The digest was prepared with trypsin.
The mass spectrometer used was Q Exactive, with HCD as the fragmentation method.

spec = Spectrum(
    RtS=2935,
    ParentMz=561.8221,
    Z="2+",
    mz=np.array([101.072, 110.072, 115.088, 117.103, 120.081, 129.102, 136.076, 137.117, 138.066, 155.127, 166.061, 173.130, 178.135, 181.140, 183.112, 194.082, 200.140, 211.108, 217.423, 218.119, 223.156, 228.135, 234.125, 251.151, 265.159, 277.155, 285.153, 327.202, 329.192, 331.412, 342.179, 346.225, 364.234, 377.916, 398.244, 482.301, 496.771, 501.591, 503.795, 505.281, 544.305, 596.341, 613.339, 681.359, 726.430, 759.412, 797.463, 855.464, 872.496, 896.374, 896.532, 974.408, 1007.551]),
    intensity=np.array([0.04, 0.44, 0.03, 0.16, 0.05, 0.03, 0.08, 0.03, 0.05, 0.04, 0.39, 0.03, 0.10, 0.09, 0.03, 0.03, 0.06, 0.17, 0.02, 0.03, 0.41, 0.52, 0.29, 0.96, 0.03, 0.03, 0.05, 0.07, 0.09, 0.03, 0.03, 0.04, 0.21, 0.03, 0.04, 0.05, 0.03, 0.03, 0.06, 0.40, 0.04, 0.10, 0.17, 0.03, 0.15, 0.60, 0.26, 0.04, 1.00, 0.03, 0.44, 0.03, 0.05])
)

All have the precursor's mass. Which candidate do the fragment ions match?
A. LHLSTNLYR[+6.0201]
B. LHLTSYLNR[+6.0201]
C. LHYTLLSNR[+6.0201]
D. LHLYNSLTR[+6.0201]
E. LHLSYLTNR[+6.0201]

D, that is, LHLYNSLTR[+6.0201].

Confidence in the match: 0.99
What each peak is: 181.14 y1, 482.30 y4, 596.34 y5, 759.41 y6, 872.50 y7, 505.28 y8++, 251.15 b2, 364.23 b3, 265.16 y2-NH3, 855.46 y7-NH3, 496.77 y8-NH3++, 346.23 b3-H2O, 223.16 a2, 277.16 int LY, 110.07 imm(H), 136.08 imm(Y)